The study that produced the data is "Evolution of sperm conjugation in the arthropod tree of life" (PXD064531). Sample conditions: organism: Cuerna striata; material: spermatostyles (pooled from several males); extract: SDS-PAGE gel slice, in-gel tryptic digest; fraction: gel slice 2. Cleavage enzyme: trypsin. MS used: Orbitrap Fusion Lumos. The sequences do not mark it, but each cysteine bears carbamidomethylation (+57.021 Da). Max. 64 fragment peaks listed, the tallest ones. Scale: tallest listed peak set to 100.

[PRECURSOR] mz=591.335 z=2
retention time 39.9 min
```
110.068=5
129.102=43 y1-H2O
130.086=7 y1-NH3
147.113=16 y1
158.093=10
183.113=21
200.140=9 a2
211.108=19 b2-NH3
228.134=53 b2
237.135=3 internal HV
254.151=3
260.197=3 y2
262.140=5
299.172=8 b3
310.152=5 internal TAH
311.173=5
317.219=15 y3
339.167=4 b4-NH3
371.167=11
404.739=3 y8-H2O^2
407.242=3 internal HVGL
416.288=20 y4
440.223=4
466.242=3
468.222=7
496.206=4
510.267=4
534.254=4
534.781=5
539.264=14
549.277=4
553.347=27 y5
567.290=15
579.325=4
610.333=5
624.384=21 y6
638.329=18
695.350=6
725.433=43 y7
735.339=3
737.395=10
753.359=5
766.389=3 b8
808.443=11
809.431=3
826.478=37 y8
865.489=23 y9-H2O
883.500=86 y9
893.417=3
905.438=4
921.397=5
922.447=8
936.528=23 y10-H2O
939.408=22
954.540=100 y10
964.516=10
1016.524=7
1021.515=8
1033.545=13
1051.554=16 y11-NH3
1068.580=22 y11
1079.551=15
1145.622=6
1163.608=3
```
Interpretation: LNAGTTAHVGLK (very high, 99%)
Chemical formula: C51H88N16O16
Explained intensity: 67%
Observed mass: 1180.655 Da
Residues the ladder does not order: none